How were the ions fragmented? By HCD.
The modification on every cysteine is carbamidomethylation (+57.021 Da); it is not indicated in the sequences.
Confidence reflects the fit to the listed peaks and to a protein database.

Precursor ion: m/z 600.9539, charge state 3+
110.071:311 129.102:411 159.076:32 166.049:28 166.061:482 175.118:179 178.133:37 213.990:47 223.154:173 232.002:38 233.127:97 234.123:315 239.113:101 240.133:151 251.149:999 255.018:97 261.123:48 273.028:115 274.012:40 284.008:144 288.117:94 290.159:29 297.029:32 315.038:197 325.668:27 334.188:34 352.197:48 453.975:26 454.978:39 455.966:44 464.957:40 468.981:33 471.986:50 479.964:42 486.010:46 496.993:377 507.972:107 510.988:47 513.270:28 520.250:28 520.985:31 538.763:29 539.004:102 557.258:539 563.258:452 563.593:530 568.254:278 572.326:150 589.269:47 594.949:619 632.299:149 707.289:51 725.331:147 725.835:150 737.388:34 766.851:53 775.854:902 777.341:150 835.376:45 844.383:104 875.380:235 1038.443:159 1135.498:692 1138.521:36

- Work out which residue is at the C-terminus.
  Arginine, symbol R.

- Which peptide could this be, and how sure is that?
  LHTGEKPFPCLECGR
Assignment confidence: 0.99

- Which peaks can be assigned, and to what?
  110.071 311 imm. H
129.102 411 ?
159.076 32 int. TG
166.049 28 ?
166.061 482 ?
175.118 179 y1
178.133 37 ?
213.990 47 ?
223.154 173 a2
232.002 38 ?
233.127 97 ?
234.123 315 ?
239.113 101 int. HT
240.133 151 ?
251.149 999 b2
255.018 97 ?
261.123 48 ?
273.028 115 ?
274.012 40 ?
284.008 144 ?
288.117 94 int. TGE
290.159 29 ?
297.029 32 ?
315.038 197 ?
325.668 27 ?
334.188 34 b3-H2O
352.197 48 b3
453.975 26 ?
454.978 39 ?
455.966 44 ?
464.957 40 ?
468.981 33 ?
471.986 50 ?
479.964 42 ?
486.010 46 ?
496.993 377 ?
507.972 107 ?
510.988 47 ?
513.270 28 ?
520.250 28 b5-H2O
520.985 31 ?
538.763 29 ?
539.004 102 ?
557.258 539 ?
563.258 452 y14^3+
563.593 530 y14^3+ 13C
568.254 278 y9^2+
572.326 150 ?
589.269 47 ?
594.949 619 precursor-H2O^3+
632.299 149 y10^2+
707.289 51 ?
725.331 147 y12^2+
725.835 150 y12^2+ 13C
737.388 34 ?
766.851 53 y13-H2O^2+
775.854 902 y13^2+
777.341 150 ?
835.376 45 y14-H2O^2+
844.383 104 y14^2+
875.380 235 ?
1038.443 159 y8
1135.498 692 y9
1138.521 36 ?